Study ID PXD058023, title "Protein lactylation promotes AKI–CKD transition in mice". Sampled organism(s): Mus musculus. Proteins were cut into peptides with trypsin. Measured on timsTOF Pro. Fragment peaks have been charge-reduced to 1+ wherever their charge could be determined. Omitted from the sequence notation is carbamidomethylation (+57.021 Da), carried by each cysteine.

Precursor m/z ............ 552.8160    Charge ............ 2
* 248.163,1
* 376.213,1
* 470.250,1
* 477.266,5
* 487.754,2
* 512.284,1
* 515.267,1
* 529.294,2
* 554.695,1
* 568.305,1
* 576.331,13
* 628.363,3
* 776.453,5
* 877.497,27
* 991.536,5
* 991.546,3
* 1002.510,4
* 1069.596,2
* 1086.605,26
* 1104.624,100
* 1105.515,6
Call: LNTK[+72.0211]VTGATK [very likely]
Modifications: lactylation on K4
Molecular formula: C47H85N13O17
Calculated monoisotopic mass: 1103.6186 Da
Mass error: -1.1 ppm
Bonds covered: 7 of 9
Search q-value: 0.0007
Order taken from the database: G7-A8, T9-K10
Fragment ions:
1104.62 prec
877.50 y8
576.33 y6
776.45 y7
477.27 y5
628.36 b5
991.55 y9
529.29 b4
487.75 y9-NH3²⁺
376.21 y4
248.16 y2